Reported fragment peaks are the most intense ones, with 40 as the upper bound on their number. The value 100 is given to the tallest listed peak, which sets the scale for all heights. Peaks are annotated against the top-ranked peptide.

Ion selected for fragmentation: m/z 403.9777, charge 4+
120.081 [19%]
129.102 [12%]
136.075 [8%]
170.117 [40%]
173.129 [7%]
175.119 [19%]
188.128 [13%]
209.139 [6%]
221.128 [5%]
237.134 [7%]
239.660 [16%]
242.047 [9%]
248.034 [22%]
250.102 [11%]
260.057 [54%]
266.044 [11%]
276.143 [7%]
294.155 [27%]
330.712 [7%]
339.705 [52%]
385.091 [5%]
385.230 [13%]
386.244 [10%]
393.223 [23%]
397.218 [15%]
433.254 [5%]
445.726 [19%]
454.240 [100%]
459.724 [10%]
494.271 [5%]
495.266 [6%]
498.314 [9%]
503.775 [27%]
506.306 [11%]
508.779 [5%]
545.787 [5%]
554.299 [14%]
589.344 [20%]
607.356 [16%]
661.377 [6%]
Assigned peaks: [(129.102, "a2"), (136.075, "imm. Y"), (175.119, "y1"), (209.139, "internal-VH-CO"), (237.134, "internal-VH"), (276.143, "b3-H2O"), (294.155, "b3"), (339.705, "y5(2+)"), (385.230, "y3-NH3"), (393.223, "b4"), (397.218, "y6(2+)"), (445.726, "y7-NH3(2+)"), (454.240, "y7(2+)"), (495.266, "y8-NH3(2+)"), (498.314, "y4-NH3"), (503.775, "y8(2+)"), (506.306, "b5"), (545.787, "y9-NH3(2+)"), (554.299, "y9(2+)"), (589.344, "b6-H2O"), (607.356, "b6"), (661.377, "y5-NH3")]
Assignment: GVHVITVNDYLARR
Probability correct: 99%
Elemental formula: C71H117N23O20 | Protein: Protein translocase subunit SecA (secA, B8H392) | Taxon: Caulobacter vibrioides

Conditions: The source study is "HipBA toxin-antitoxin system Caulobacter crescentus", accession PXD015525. Organism(s): Caulobacter vibrioides NA1000. Sample conditions: strain: NA1000; material: cells; genotype: wild type; time: exponential phase; medium: PYE; extract: SCX fraction, IMAC phosphopeptide enrichment. Enzymatic digestion was performed using trypsin. Instrument used: Q Exactive. Fragmentation used: HCD.